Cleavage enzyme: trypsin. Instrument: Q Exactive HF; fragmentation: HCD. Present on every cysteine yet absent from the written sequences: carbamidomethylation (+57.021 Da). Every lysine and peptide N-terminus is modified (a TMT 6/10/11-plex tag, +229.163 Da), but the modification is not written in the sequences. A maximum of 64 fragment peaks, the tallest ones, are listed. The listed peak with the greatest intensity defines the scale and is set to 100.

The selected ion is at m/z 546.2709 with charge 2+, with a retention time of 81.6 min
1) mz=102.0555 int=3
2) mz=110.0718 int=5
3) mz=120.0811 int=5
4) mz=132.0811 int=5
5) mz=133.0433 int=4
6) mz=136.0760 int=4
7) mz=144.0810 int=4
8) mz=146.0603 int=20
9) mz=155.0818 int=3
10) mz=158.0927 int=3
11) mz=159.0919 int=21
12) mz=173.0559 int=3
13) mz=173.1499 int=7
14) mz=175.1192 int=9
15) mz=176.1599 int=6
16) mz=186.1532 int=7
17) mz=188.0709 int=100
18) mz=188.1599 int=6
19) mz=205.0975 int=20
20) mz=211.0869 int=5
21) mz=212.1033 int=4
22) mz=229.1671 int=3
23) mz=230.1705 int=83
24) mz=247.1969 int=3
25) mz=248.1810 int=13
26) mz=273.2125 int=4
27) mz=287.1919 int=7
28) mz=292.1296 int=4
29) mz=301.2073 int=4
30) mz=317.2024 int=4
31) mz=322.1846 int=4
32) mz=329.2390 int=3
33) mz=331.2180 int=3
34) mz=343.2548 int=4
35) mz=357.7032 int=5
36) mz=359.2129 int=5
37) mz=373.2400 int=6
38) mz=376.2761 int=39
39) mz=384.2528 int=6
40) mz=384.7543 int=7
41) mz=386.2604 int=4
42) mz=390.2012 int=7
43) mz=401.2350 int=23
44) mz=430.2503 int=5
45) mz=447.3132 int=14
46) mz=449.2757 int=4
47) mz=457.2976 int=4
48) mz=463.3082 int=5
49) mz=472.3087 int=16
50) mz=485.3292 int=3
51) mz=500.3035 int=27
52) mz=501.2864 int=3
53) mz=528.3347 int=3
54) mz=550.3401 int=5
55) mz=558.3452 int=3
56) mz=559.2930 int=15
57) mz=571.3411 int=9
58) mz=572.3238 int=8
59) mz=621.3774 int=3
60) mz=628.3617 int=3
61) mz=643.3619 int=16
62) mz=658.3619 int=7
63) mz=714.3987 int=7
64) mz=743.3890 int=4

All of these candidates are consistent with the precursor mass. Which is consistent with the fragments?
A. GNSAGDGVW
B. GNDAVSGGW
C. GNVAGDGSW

Option: C; peptide: GNVAGDGSW. Count of matched b and y ions: 4 for A, 3 for B and 8 for C.

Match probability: 99%
Assigned peaks: 205.0975 [y1], 292.1296 [y2], 287.1919 [b1], 401.2350 [b2], 500.3035 [b3], 571.3411 [b4], 628.3617 [b5], 743.3890 [b6], 373.2400 [a2], 472.3087 [a3], 159.0919 [imm. W], 230.1705 [tag ion]